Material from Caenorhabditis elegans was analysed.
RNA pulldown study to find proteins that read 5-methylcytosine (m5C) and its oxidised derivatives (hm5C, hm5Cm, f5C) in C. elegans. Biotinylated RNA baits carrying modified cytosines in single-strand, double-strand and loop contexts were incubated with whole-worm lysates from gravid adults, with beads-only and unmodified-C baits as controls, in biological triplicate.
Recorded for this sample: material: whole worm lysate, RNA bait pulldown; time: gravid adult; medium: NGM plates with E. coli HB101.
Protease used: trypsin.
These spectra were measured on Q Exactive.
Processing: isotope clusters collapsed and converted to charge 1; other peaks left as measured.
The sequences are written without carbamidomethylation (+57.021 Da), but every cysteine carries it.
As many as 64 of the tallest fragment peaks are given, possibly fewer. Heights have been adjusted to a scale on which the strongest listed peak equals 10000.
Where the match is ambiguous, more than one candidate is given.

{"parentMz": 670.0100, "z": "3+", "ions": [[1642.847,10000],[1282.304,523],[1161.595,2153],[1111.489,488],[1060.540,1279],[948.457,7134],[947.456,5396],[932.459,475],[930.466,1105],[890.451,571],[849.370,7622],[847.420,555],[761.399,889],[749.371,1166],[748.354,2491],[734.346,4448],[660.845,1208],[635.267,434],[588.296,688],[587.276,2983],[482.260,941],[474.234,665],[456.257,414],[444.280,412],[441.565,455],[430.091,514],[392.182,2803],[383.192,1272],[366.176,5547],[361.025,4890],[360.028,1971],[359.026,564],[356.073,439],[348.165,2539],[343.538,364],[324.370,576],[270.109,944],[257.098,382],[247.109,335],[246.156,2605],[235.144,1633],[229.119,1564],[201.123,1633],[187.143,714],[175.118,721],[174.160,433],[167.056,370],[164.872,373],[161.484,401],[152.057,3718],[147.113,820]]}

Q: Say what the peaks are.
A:
- y1, 147.11
- y4, 444.28
- y6, 761.40
- y7, 890.45
- y8, 947.46
- y8++, 474.23
- y9, 1060.54
- y10, 1161.60
- y15, 1642.85
- b2, 229.12
- b3, 366.18
- b6, 635.27
- b7, 748.35
- b8, 847.42
- b3-H2O, 348.17
- b9-H2O, 930.47
- a2, 201.12
- PGD internal, 270.11
- PGDL internal, 383.19
- PGDLV internal, 482.26

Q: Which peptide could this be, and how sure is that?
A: DIHPGDLVTIGECR[Deamidated]PLSK
Confidence: strong

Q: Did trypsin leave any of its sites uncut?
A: No missed cleavages.

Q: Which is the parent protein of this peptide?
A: Small ribosomal subunit protein uS17 (rps-11, Q20206), residues 116 to 133.

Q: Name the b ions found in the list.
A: b2, b3, b6, b7 and b8.